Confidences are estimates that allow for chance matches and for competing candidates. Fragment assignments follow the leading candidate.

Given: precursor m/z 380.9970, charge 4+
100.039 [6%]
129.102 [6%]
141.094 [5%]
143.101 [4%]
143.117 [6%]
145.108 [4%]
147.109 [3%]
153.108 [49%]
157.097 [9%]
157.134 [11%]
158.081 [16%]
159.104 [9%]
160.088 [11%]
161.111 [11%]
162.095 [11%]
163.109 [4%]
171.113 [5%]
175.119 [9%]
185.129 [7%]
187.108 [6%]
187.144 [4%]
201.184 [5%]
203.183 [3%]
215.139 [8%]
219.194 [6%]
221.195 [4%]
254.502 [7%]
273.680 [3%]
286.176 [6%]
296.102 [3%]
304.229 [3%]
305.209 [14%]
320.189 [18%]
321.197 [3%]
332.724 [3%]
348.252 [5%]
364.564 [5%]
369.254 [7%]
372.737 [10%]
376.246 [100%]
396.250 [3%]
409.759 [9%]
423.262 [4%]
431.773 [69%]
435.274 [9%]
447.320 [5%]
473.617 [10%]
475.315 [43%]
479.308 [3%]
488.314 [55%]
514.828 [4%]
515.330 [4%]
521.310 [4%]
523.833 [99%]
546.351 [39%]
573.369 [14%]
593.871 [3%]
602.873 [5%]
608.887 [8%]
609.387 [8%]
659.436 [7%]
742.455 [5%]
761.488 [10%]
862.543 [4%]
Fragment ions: int. VA-CO 143.12; int. AI-CO 157.13; int. VA 171.11; y1+ 175.12; int. AI 185.13; int. IT-CO 187.14; int. IT 215.14; y4+++ 254.50; int. AIT 286.18; cleaved tag 305.21; y3++ 332.72; a1+ 348.25; y4-NH3++ 372.74; b1+ 376.25; y5-NH3++ 423.26; y5++ 431.77; a2+ 447.32; b2+ 475.32; y6-H2O++ 479.31; y6++ 488.31; y7-H2O++ 514.83; y7-NH3++ 515.33; y7++ 523.83; b3+ 546.35; y8++ 573.37; b4+ 659.44; y4+ 761.49; y5+ 862.54
Best match: [+304.2054]-AVAITPGK[+304.2054]R (prob. 0.99)
Molecular formula: C54[13C]14H121N19[15N]2O17 | Calculated mass: 1519.9660 Da | Precursor mass error: -4.6 ppm | Intensity explained: 67% | Bonds covered: 7 of 8 | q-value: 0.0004 | Species: Phaeodactylum tricornutum | Residues whose order the peaks leave open: G7-K8

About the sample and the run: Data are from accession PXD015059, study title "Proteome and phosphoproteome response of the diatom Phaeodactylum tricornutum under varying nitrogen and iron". Species of origin: Phaeodactylum tricornutum. Sample conditions: material: cells. Peptides were generated by digestion with trypsin. The instrument was LTQ Orbitrap Velos.